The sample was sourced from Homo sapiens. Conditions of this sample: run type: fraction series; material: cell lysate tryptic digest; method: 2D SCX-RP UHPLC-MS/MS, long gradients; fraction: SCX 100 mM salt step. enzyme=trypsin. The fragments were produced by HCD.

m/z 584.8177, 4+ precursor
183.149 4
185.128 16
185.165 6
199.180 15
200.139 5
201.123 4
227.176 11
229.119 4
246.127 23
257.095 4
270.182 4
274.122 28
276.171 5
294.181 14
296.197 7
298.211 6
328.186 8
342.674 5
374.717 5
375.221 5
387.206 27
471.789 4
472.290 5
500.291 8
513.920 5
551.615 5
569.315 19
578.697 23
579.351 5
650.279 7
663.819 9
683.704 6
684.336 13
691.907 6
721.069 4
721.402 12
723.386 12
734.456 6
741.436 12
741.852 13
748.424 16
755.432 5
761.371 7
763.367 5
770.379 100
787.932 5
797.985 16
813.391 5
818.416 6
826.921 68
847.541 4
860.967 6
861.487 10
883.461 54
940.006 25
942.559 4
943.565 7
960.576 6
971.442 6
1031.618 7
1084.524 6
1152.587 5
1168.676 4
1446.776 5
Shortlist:
1. AILC(cam)LLLGGVERDLEN(deam)GSHIR (confidence 0.99)
Molecular formula: C100H170N30O32S
Calculated monoisotopic mass: 2335.2318 Da
Precursor mass error: +4.2 ppm
Explained intensity: 61%
Source protein: DNA replication licensing factor MCM3 (MCM3, P25205)
Position in protein: 316-336
Precursor neutral mass: 2335.242 Da
Residues the ladder does not order: A1-I2, G8-V10, E11-L14, G17-R21
Peaks accounted for:
183.149 4 unknown
185.128 16 b2
185.165 6 unknown
199.180 15 internal IL-CO
200.139 5 unknown
201.123 4 internal VE-CO
227.176 11 internal IL
229.119 4 internal VE
246.127 23 internal LC(cam)-CO
257.095 4 unknown
270.182 4 unknown
274.122 28 internal LC(cam)
276.171 5 unknown
294.181 14 unknown
296.197 7 unknown
298.211 6 b3
328.186 8 unknown
342.674 5 y6^2
374.717 5 unknown
375.221 5 unknown
387.206 27 internal ILC(cam)
471.789 4 unknown
472.290 5 unknown
500.291 8 internal ILC(cam)L
513.920 5 y14^3
551.615 5 y15^3
569.315 19 y5
578.697 23 unknown
579.351 5 unknown
650.279 7 unknown
663.819 9 y11^2
683.704 6 unknown
684.336 13 y6
691.907 6 unknown
721.069 4 unknown
721.402 12 unknown
723.386 12 unknown
734.456 6 unknown
741.436 12 unknown
741.852 13 unknown
748.424 16 unknown
755.432 5 unknown
761.371 7 y14-H2O^2
763.367 5 unknown
770.379 100 y14^2
787.932 5 unknown
797.985 16 unknown
813.391 5 y7
818.416 6 y15-NH3^2
826.921 68 y15^2
847.541 4 unknown
860.967 6 unknown
861.487 10 unknown
883.461 54 y16^2
940.006 25 y17^2
942.559 4 unknown
943.565 7 unknown
960.576 6 unknown
971.442 6 unknown
1031.618 7 unknown
1084.524 6 unknown
1152.587 5 unknown
1168.676 4 unknown
1446.776 5 unknown